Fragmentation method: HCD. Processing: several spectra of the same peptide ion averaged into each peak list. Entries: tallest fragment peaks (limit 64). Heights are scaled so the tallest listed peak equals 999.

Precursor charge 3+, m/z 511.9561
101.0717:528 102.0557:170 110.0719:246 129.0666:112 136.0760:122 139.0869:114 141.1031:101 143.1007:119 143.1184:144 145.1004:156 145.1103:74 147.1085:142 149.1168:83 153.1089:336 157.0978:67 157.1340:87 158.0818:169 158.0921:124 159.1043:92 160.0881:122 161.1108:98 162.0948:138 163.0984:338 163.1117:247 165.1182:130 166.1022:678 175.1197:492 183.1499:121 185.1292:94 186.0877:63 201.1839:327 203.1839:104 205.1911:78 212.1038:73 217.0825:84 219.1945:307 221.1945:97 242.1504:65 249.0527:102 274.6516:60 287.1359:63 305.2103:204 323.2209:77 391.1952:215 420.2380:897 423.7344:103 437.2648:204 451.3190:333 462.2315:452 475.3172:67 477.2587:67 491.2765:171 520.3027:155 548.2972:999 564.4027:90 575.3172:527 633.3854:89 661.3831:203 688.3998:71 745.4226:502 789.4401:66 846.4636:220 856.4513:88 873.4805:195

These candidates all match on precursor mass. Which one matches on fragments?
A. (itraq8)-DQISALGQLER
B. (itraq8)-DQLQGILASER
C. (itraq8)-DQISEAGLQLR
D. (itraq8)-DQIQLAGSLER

Chosen: B ((itraq8)-DQLQGILASER).

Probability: 0.99
Identified fragments:
| m/z | ion |
|---|---|
| 101.0717 | immonium Q |
| 102.0557 | immonium E |
| 157.1340 | int(LA-CO) |
| 158.0921 | y1-NH3 |
| 175.1197 | y1 |
| 185.1292 | int(LA) |
| 186.0877 | int(QG) |
| 217.0825 | int(SE) |
| 242.1504 | int(QL) |
| 287.1359 | y2-NH3 |
| 305.2103 | whole tag |
| 391.1952 | y3 |
| 420.2380 | b1 |
| 462.2315 | y4 |
| 520.3027 | a2 |
| 548.2972 | b2 |
| 575.3172 | y5 |
| 633.3854 | a3 |
| 661.3831 | b3 |
| 688.3998 | y6 |
| 745.4226 | y7 |
| 789.4401 | b4 |
| 846.4636 | b5 |
| 856.4513 | y8-NH3 |
| 873.4805 | y8 |